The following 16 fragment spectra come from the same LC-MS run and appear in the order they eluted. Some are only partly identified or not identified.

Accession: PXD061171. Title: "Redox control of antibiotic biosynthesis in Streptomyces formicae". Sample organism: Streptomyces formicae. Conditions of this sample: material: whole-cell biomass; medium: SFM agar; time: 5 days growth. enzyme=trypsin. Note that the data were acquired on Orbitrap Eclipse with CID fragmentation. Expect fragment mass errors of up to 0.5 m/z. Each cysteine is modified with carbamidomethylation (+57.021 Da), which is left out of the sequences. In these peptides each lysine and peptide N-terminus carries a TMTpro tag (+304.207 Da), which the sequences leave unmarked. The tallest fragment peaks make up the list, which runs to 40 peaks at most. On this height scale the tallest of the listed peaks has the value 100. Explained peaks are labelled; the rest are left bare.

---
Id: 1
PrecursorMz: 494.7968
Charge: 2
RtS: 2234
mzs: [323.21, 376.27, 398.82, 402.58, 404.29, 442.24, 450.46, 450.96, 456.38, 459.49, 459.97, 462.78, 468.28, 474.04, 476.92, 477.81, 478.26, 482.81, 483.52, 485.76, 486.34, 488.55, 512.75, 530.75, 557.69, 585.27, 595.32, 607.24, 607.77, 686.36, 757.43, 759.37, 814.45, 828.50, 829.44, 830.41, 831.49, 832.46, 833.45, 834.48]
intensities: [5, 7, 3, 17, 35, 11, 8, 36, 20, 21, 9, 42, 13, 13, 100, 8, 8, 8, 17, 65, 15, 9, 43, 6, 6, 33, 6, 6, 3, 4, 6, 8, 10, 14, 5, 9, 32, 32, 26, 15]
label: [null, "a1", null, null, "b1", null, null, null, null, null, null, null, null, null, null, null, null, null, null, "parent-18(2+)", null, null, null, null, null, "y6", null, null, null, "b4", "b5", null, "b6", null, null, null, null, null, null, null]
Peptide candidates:
#1 VPANAGR, 0.80
#2 something else, 0.20

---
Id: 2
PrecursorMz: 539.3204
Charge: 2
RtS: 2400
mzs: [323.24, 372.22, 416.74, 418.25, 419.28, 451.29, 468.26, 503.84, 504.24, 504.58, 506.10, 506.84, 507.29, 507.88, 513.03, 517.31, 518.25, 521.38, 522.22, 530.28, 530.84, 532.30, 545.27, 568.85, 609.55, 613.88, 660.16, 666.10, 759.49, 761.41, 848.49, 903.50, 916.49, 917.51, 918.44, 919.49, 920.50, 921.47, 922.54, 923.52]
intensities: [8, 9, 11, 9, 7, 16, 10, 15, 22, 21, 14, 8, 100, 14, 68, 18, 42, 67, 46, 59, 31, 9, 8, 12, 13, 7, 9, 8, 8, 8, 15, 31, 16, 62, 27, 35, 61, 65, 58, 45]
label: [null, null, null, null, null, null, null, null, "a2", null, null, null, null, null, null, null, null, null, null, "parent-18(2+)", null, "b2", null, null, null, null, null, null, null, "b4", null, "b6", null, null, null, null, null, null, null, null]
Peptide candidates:
#1 NLTQAAR, 0.60
#2 something else, 0.40

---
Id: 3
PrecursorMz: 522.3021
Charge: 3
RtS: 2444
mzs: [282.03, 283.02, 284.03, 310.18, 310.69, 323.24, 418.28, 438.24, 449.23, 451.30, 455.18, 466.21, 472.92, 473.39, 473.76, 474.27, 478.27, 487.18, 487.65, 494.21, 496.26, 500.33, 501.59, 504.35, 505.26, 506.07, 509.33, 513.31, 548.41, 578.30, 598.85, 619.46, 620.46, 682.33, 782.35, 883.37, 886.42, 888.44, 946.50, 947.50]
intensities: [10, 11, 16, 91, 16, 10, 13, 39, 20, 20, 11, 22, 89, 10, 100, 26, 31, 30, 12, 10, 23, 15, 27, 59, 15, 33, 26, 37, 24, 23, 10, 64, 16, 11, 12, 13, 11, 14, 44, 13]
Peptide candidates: no peptide assigned

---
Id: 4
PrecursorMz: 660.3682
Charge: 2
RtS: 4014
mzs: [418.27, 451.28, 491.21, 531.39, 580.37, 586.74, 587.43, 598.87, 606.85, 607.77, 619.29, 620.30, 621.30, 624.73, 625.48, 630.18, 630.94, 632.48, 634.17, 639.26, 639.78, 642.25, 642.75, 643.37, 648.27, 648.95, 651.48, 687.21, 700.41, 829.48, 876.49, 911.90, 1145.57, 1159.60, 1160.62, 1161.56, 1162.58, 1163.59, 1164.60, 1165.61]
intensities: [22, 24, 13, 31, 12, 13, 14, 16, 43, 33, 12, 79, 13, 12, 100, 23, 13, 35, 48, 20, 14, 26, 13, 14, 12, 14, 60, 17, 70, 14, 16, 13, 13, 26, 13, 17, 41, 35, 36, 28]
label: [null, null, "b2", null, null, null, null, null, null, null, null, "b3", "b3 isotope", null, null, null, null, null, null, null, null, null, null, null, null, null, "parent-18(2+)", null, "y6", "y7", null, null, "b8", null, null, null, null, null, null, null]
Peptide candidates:
#1 GEEPPFALR, 0.45
#2 something else, 0.55

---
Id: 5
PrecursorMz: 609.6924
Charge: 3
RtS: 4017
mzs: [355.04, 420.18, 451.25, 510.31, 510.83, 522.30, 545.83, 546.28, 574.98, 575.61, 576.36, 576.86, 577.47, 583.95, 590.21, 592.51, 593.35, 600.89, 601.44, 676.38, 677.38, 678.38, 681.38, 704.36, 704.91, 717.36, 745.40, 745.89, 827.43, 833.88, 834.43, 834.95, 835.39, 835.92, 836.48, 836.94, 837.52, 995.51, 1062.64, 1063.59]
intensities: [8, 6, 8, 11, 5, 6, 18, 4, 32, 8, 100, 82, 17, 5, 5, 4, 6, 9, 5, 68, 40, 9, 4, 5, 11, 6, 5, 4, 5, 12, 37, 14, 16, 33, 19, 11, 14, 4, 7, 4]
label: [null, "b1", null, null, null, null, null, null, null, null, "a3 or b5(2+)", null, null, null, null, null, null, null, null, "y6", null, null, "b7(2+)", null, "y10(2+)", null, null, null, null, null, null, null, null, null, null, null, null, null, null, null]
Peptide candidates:
#1 DALKDPLAYGR, 0.45
#2 something else, 0.55

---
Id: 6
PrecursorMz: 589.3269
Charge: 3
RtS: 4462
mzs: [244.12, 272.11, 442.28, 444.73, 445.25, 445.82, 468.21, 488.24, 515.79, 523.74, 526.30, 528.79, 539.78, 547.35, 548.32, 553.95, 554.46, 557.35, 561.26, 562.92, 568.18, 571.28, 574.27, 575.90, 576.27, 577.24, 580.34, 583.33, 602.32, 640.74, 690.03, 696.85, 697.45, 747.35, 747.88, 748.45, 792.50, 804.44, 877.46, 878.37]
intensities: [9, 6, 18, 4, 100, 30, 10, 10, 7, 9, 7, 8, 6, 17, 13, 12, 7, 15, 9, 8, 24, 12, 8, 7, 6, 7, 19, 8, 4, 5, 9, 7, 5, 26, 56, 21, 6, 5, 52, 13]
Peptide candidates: no peptide assigned

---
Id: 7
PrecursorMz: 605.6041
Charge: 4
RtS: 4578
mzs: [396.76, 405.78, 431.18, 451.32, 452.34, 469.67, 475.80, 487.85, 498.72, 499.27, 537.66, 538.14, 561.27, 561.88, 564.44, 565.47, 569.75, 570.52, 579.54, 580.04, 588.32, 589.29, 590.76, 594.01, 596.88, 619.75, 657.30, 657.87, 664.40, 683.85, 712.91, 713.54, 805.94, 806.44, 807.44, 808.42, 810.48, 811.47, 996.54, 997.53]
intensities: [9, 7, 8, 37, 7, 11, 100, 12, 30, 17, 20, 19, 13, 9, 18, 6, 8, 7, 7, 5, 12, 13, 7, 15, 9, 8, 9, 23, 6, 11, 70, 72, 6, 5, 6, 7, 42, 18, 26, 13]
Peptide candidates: no peptide assigned

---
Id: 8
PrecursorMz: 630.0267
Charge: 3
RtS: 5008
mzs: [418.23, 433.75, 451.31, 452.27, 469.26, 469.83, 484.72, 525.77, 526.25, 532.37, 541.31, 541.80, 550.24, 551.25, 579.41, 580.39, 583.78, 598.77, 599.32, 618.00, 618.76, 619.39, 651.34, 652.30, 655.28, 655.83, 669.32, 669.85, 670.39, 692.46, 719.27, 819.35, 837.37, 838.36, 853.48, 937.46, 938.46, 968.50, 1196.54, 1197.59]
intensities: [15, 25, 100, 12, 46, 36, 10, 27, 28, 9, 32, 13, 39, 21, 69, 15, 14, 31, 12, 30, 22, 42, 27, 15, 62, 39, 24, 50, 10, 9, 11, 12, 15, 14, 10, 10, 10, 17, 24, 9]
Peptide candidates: not identified

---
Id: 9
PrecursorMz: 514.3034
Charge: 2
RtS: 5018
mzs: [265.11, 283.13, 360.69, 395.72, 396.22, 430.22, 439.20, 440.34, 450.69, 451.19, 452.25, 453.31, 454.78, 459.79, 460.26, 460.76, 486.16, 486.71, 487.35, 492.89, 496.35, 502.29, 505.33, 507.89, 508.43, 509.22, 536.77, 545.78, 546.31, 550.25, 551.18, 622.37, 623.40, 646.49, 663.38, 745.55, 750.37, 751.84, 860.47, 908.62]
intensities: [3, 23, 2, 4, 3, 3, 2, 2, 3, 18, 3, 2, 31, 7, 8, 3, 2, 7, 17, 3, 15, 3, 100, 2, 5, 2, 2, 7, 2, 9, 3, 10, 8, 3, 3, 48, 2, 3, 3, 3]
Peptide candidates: no confident match

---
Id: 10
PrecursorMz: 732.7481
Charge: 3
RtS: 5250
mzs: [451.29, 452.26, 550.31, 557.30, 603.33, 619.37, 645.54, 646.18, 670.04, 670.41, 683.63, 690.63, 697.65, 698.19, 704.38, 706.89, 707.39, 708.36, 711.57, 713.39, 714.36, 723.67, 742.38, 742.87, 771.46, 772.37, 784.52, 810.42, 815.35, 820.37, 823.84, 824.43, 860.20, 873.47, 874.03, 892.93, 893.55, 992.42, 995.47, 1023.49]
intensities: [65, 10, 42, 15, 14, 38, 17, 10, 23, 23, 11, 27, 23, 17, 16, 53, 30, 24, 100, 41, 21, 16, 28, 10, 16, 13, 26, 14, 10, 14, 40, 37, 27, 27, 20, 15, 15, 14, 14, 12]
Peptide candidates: no reliable match

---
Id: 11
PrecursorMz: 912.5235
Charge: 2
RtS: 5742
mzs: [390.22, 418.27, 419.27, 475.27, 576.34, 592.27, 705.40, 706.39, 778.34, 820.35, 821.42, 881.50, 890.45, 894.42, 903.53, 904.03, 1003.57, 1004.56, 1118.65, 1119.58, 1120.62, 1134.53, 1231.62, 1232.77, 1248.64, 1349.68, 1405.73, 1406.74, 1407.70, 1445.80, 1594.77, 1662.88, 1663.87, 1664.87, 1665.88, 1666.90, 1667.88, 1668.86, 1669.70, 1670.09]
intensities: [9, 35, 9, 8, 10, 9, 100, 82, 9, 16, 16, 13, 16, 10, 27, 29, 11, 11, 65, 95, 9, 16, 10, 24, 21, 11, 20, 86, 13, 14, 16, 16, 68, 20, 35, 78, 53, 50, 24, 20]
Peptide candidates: no confident match

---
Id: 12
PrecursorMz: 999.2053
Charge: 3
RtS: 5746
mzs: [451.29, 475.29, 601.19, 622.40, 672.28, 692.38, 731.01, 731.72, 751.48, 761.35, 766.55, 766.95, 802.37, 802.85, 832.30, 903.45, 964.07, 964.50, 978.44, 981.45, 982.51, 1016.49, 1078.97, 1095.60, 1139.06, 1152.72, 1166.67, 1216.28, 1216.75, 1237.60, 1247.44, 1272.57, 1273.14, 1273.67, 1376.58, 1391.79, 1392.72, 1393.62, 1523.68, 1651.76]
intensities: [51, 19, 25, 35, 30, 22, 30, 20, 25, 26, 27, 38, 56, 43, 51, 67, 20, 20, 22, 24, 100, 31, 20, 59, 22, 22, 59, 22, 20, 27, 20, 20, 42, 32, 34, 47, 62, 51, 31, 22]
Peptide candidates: not identified

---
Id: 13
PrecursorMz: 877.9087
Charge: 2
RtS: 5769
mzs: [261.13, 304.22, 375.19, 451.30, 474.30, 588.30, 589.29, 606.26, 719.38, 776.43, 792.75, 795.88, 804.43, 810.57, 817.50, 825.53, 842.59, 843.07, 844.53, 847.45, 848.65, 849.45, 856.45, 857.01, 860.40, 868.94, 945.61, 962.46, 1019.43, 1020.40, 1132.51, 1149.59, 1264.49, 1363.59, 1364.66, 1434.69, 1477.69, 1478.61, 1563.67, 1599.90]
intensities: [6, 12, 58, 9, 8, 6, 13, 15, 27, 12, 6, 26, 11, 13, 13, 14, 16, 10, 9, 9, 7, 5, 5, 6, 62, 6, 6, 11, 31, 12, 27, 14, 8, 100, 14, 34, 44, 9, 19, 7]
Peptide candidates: none found

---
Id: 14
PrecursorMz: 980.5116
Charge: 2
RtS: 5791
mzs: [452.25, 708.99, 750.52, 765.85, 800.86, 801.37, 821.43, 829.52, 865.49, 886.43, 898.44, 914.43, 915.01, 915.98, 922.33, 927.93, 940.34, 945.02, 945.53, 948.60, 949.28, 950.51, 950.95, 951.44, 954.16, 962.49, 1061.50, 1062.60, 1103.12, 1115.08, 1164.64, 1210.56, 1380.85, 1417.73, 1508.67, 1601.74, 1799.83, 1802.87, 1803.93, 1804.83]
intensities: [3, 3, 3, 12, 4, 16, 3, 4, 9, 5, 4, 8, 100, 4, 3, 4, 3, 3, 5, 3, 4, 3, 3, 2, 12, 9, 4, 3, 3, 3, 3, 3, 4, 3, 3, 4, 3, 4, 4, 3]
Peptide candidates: not identified

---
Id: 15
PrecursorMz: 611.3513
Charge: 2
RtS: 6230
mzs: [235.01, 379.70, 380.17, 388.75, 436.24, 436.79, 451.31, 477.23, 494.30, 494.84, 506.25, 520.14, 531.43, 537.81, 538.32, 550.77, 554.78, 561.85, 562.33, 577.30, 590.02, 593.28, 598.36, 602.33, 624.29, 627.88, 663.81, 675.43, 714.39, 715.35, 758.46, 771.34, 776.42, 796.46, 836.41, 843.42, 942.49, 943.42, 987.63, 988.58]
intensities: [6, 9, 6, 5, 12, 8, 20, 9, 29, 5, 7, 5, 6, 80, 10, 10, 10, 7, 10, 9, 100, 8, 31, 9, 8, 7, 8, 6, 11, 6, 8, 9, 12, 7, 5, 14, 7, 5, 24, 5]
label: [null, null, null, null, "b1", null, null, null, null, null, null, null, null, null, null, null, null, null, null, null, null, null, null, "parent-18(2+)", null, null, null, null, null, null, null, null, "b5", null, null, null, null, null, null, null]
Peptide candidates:
#1 MGGILGDVR, 0.35
#2 MARLAAER, 0.15
#3 something else, 0.50

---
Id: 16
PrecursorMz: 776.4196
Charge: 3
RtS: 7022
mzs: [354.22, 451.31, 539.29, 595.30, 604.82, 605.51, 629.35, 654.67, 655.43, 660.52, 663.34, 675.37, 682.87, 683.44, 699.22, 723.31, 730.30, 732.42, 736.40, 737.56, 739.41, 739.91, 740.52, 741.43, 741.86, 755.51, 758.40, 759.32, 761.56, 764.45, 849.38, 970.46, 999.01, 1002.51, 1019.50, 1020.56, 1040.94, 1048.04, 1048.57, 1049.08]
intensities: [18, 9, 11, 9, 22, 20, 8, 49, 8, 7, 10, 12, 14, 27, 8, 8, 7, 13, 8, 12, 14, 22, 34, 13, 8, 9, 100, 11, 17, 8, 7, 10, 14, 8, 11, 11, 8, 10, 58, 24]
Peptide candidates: unknown